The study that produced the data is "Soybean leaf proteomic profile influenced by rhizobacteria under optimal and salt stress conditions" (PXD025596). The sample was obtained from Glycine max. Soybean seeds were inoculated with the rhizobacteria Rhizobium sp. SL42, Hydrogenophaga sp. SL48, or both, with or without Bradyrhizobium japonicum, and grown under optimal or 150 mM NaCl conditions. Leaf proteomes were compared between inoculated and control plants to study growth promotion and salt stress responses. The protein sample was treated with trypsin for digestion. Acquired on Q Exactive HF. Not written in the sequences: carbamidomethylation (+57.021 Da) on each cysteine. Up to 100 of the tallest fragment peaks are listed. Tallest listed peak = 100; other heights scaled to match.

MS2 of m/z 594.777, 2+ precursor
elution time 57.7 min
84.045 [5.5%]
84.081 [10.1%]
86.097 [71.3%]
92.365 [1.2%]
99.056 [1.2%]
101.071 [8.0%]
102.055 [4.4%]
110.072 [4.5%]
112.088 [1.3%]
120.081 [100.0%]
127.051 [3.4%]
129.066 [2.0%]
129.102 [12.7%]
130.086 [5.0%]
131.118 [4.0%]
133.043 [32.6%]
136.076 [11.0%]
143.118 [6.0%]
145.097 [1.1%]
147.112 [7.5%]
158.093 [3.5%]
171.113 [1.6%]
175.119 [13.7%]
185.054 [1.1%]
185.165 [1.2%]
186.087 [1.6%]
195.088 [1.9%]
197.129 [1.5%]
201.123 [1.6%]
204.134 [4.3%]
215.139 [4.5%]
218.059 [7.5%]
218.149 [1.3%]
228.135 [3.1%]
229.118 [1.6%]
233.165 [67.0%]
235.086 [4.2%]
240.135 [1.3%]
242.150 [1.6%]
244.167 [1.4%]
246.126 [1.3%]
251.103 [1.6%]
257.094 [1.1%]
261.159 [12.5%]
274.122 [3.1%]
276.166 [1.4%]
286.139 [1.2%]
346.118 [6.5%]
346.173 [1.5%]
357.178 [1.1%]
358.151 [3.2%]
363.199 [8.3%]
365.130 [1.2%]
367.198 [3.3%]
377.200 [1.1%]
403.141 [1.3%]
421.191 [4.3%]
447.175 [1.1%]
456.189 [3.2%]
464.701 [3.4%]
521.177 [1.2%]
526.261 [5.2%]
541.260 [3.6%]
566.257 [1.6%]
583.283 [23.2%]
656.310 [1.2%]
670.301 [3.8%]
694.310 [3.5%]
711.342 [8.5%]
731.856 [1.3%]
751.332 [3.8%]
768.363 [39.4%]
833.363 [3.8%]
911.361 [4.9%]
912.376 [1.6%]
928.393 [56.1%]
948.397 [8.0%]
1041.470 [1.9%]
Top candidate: FLCGQGYSTR (99%)
Mods: only the fixed ones; Calculated monoisotopic mass: 1187.5393 Da; Bonds covered: 9 of 9; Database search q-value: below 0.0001
Ion assignments:
imm. F: 120.081
imm. L/I: 86.097
a2: 233.165
y8: 928.393
y7: 768.363
imm. C(cam): 133.043
y5: 583.283
y1: 175.119
b2: 261.159
imm. Y: 136.076
y6: 711.342
y3: 363.199
imm. Q: 101.071
int. CG: 218.059
int. CGQ: 346.118
imm. Q-NH3: 84.045
y4: 526.261
y8-NH3: 911.361
b3: 421.191
y7-NH3: 751.332
y1-NH3: 158.093
y6-NH3: 694.310
y8²⁺: 464.701
y8-NH3²⁺: 456.189
int. LC: 274.122
y9: 1041.470
int. YS: 251.103
int. GQ: 186.087
y5-NH3: 566.257
y3-NH3: 346.173
y2: 276.166
imm. R-NH3: 112.088
int. LC-CO: 246.126
int. CGQG: 403.141